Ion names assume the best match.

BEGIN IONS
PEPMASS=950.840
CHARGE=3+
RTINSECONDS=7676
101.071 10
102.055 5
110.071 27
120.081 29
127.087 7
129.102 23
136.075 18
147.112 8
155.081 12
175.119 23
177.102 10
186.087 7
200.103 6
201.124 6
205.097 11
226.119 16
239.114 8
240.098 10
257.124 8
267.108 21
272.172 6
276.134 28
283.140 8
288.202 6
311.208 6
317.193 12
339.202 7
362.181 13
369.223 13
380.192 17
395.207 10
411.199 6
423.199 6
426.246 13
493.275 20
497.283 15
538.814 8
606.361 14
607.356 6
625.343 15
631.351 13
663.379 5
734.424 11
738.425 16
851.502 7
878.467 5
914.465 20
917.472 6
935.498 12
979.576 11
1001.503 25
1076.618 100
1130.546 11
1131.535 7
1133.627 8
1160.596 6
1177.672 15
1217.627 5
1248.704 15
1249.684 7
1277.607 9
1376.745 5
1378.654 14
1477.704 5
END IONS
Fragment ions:
- y11, 1076.618
- immonium H, 110.071
- y1, 175.119
- b2, 267.108
- b4, 493.275
- b3, 380.192
- y7, 738.425
- internal-PGA, 226.119
- y12, 1177.672
- y6, 625.343
- y13, 1248.704
- y5, 497.283
- b5, 606.361
- y3, 369.223
- y4, 426.246
- b3-H2O, 362.181
- internal-GP, 155.081
- b10, 935.498
- b7, 734.424
- y10, 979.576
- immonium Q, 101.071
- a2, 239.114
- internal-QQ, 257.124
- y11 2+, 538.814
- internal-GPGA, 283.140
- y8, 851.502
- internal-PGAL, 339.202
- internal-GP-CO, 127.087
- internal-GQ, 186.087
- b13, 1160.596
- b10-H2O, 917.472
- y2, 272.172
- internal-QA, 200.103
- internal-PGAGQ, 411.199
- b9, 878.467
- b14, 1217.627
- b6, 663.379
- immonium E, 102.055
- y14, 1376.745
Best candidate: HELLLGAGSGPGAGQQQATPGALLQAGPPR at M+1 (prob. 90%)
Modifications: none
Formula: C123H201N39O39
Calculated mass: 2848.4944 Da
Bonds covered: 23 of 29
Protein's organism: Homo sapiens
Order not shown by the fragments: H1-E2, G8-S9, P11-A13, G21-A22

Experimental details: Derived from Homo sapiens. Sample details: material: peripheral blood mononuclear cells; treatment: inflammatory stimulation plus dexamethasone; extract: nuclear proteins; method: Q Exactive LC-MS/MS. The digestion used trypsin. Peptides were fragmented with HCD.